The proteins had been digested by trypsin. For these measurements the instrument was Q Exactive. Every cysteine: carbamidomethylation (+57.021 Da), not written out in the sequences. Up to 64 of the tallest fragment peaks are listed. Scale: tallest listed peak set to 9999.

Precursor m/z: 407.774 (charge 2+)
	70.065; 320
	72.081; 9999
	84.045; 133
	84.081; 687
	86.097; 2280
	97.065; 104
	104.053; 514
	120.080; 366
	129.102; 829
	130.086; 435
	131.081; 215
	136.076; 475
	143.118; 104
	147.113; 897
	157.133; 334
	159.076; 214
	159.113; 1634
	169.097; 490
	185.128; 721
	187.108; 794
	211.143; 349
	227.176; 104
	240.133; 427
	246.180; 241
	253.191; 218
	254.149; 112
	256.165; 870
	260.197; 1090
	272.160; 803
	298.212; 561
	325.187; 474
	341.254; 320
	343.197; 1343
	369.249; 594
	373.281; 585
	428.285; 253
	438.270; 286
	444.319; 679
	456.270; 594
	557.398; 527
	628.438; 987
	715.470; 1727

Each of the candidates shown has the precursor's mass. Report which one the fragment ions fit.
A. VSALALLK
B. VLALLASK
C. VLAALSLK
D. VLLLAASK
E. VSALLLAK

VSALALLK, choice A. Matched fragment ions of the b and y series: 8 for A, 2 for B, 3 for C, 2 for D and 6 for E.

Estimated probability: 99%
Peak labels: [(72.081, "imm V"), (84.081, "imm K-NH3"), (86.097, "imm L/I"), (129.102, "y(1)-H2O"), (130.086, "y(1)-NH3"), (131.081, "internal-SA-CO"), (147.113, "y(1)"), (157.133, "internal-AL-CO"), (159.076, "internal-SA"), (159.113, "a(2)"), (169.097, "b(2)-H2O"), (185.128, "internal-AL"), (187.108, "b(2)"), (227.176, "internal-LL"), (240.133, "b(3)-H2O"), (254.149, "internal-SAL-H2O"), (256.165, "internal-ALA"), (260.197, "y(2)"), (272.160, "internal-SAL"), (298.212, "internal-LAL"), (343.197, "internal-SALA"), (369.249, "internal-ALAL"), (373.281, "y(3)"), (444.319, "y(4)"), (557.398, "y(5)"), (628.438, "y(6)"), (715.470, "y(7)")]